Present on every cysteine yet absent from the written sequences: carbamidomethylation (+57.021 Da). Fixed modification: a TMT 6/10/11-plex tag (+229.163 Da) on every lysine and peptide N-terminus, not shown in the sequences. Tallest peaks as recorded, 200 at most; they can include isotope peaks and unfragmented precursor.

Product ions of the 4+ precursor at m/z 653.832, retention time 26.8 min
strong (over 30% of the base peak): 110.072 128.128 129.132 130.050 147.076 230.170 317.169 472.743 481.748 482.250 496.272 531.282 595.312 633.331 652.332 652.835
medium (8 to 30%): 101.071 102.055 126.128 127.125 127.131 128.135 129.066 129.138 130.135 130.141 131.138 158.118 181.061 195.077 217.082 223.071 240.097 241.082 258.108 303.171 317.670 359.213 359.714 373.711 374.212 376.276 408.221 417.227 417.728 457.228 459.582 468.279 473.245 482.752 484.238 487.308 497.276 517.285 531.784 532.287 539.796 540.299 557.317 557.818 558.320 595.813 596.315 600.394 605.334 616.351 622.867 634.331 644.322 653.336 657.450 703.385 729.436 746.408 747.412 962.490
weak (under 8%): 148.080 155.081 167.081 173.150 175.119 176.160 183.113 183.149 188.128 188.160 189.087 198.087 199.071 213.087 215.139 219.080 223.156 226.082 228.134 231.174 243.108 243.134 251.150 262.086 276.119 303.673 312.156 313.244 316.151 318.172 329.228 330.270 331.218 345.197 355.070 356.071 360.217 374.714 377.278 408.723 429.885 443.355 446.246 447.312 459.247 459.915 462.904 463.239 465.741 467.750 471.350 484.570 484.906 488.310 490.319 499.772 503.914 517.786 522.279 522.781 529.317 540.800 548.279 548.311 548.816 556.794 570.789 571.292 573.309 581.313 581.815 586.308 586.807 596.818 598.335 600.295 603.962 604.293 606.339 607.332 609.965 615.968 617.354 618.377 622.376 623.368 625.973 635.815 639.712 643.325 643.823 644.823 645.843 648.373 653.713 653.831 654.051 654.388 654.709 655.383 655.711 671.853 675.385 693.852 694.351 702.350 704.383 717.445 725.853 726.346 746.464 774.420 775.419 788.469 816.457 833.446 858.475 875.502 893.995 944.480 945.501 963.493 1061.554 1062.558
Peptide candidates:
  EHHLSEVQNM(+15.99)ASEEKLEQ - very strong, 99%
Elemental formula: C104[13C]8H180N28[15N]2O39S | Explained intensity: 66% | Source protein: Isocitrate dehydrogenase [NAD] subunit, mitochondrial (Idh3b, Q91VA7) | Taxon: Mus musculus | Observed mass: 2611.299 Da | Order not fixed by the main ion series: N9-M10, A11-E13, K15-L16
Peaks accounted for: 230.17: cleaved tag | 496.27: b2 | 481.75: b6++ | 147.08: y1 | 317.17: b3++ | 110.07: Imm-H | 129.13: tag reporter | 531.28: b7++ | 482.25: b6++ M+1 | 472.74: b6-H2O++ | 595.31: b8++ | 633.33: b3 | 128.13: tag reporter | 595.81: b8++ M+1 | 359.21: b1 | 130.14: tag reporter | 373.71: b4++ | 128.14: tag reporter | 258.11: y2-H2O | 129.14: tag reporter | 127.13: tag reporter | 531.78: b7++ M+1 | 417.23: b5++ | 487.31: int(EK) | 317.67: b3++ M+1 | 497.28: b2 M+1 | 127.13: tag reporter | 374.21: b4++ M+1 | 102.06: Imm-E | 126.13: tag reporter | 408.22: b5-H2O++ | 130.14: tag reporter | 746.41: b4 | 217.08: int(SE) | 473.25: b6-H2O++ M+1 | 596.32: b8++ M+2 | 131.14: tag reporter | 634.33: b3 M+1 | 703.39: int(SEEK) | 468.28: a2 | 129.07: y1-H2O | 962.49: b6 | 616.35: int(EEK) | 605.33: a3 | 600.39: int(EKL) | 417.73: b5++ M+1 | 482.75: b6++ M+2 | 747.41: b4 M+1 | 644.32: b9-NH3++ M+1 | 532.29: b7++ M+2 | 729.44: y4-NH3 | 101.07: Imm-Q | 484.24: b10+++ | 231.17: cleaved tag M+1 | 408.72: b5-H2O++ M+1 | 643.82: b9-NH3++ | 199.07: int(SE-H2O) | 360.22: b1 M+1 | 262.09: int(NM(+15.99)) | 653.83: precursor++++ | 484.91: b10+++ M+2 | 484.57: b10+++ M+1 | 189.09: int(SE-CO) | 1061.55: b7 | 471.35: int(KL) | 644.82: b9-NH3++ M+2 | 725.85: b10++ | 251.15: int(HL) | 643.33: b9-H2O++ | 858.48: y5-NH3 | 875.50: y5 | 316.15: int(SEV) | 374.71: b4++ M+2 | 522.28: b7-H2O++ | 1062.56: b7 M+1 | 746.46: y4 | 215.14: int(LE-CO) | 522.78: b7-H2O++ M+1 | 243.11: int(QN) | 228.13: int(VQ) | 276.12: y2 | 704.38: int(SEEK) M+1 | 586.81: b8-H2O++ M+1 | 833.45: b5 | 148.08: y1 M+1 | 331.22: a1 | 586.31: b8-H2O++ | 488.31: int(EK) M+1 | 963.49: b6 M+1 | 243.13: int(LE) | 318.17: b3++ M+2 | 219.08: int(M(+15.99)A) | 223.16: int(HL-CO) | 606.34: a3 M+1 | 443.36: int(KL-CO) | 944.48: b6-H2O | 617.35: int(EEK) M+1 | 596.82: b8++ M+3

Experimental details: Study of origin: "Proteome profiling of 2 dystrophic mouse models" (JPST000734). Origin (species): Mus musculus. Conditions of this sample: strain: C57BL/6 background; material: tibialis anterior muscle; health: mixed: healthy and Duchenne muscular dystrophy models; multiplexed genotypes: wild type, mdx, mdx52 (3 mice each); fraction: IEF fraction 56. Cleavage enzyme: trypsin. These are HCD spectra acquired on Q Exactive.